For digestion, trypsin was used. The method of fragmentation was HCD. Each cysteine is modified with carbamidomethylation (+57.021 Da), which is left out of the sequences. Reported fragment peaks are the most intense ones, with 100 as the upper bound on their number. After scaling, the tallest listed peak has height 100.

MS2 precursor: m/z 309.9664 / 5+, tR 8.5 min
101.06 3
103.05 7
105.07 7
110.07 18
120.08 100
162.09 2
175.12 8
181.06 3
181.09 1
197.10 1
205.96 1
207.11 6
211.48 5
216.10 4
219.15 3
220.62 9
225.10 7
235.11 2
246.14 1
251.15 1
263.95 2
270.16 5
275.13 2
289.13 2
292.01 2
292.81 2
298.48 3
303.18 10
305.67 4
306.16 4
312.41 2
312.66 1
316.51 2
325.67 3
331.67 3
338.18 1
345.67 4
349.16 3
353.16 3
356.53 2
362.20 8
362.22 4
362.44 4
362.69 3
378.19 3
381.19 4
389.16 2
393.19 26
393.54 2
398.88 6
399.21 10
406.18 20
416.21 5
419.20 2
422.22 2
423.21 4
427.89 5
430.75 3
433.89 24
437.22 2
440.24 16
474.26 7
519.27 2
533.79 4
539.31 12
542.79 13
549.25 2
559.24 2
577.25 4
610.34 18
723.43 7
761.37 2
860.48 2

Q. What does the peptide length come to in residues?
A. It contains 13 residues.

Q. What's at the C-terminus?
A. Arginine, written R.

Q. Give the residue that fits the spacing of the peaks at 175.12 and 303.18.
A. Subtraction gives 128.06, which matches the residue mass of glutamine (Q) (128.06).

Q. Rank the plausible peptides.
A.
- VFSQHSHLAVHQR (0.99)

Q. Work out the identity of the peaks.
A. y1 at 175.12, y2 at 303.18, y3 at 440.24, y3^2 at 220.62, y4 at 539.31, y4^2 at 270.16, y5 at 610.34, y5^2 at 305.67, y6 at 723.43, y6^2 at 362.22, y7 at 860.48, y7^2 at 430.75, y8^2 at 474.26, y8^3 at 316.51, y9^2 at 542.79, y9^3 at 362.20, y11^3 at 433.89, b7^3 at 275.13, y3-NH3 at 423.21, y9-H2O^2 at 533.79, a2 at 219.15, internal-HS-CO at 197.10, internal-FS-CO at 207.11, internal-SQ at 216.10, internal-HS at 225.10, internal-FS at 235.11, internal-HL at 251.15, internal-SHL at 338.18, internal-SQH at 353.16, imm H at 110.07, imm F at 120.08

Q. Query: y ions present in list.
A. y1, y2, y3, y4, y5, y6, y7, y8, y9 and y11.